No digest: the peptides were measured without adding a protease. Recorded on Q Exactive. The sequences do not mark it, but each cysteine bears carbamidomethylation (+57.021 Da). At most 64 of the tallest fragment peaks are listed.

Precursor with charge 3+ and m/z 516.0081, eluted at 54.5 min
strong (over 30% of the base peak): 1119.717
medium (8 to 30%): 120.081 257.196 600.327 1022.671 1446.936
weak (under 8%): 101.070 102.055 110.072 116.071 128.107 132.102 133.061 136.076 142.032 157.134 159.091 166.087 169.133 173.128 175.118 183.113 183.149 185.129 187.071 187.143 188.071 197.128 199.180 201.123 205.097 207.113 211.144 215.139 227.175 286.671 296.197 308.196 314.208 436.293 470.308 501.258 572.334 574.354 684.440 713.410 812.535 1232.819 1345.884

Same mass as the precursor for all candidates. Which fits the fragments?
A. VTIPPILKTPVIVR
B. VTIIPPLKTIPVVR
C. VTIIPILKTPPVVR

Selected: B, VTIIPPLKTIPVVR.

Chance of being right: 0.99
Identified fragments: [(175.118, "y(1)"), (470.308, "y(4)"), (684.440, "y(6)"), (812.535, "y(7)"), (1022.671, "y(9)"), (1119.717, "y(10)"), (1232.819, "y(11)"), (1345.884, "y(12)"), (1446.936, "y(13)"), (201.123, "b(2)"), (314.208, "b(3)"), (183.113, "b(2)-H2O"), (296.197, "b(3)-H2O"), (173.128, "a(2)"), (169.133, "internal PV-CO"), (183.149, "internal IP-CO"), (187.143, "internal TI-CO"), (197.128, "internal PV"), (199.180, "internal II-CO"), (211.144, "internal IP"), (215.139, "internal TI"), (227.175, "internal II"), (308.196, "internal IPP"), (436.293, "internal PPLK")]